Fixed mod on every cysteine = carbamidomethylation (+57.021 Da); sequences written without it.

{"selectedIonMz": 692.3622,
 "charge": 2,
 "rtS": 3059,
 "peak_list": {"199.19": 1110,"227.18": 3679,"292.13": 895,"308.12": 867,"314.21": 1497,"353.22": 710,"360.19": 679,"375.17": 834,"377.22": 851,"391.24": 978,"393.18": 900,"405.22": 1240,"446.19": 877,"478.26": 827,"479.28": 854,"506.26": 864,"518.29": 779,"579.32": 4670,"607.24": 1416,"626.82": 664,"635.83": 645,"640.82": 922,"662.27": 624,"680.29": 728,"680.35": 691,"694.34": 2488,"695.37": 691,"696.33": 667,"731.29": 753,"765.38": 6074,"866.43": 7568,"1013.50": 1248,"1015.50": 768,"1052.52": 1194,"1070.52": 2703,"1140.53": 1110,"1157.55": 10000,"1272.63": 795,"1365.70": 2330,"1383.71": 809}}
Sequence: LLSGFTADTSMLK
Match confidence: 99%
Mods: none | Theoretical neutral mass: 1382.7116 Da | Precursor mass error: -1.2 ppm | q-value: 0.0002 | Measured neutral mass: 1382.710 Da
Peak labels: 391.24: y3; 478.26: y4; 579.32: y5; 694.34: y6; 765.38: y7; 866.43: y8; 1013.50: y9; 1070.52: y10; 1157.55: y11; 635.83: y12++; 227.18: b2; 314.21: b3; 518.29: b5; 1052.52: y10-H2O; 1140.53: y11-NH3; 626.82: y12-H2O++; 353.22: b4-H2O; 292.13: int SGF

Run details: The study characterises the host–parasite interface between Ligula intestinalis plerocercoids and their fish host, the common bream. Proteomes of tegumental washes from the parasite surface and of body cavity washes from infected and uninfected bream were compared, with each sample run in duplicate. Sample conditions: extract: PBS wash with protease inhibitors. The peptides come from proteins digested with trypsin. Spectra from timsTOF Pro.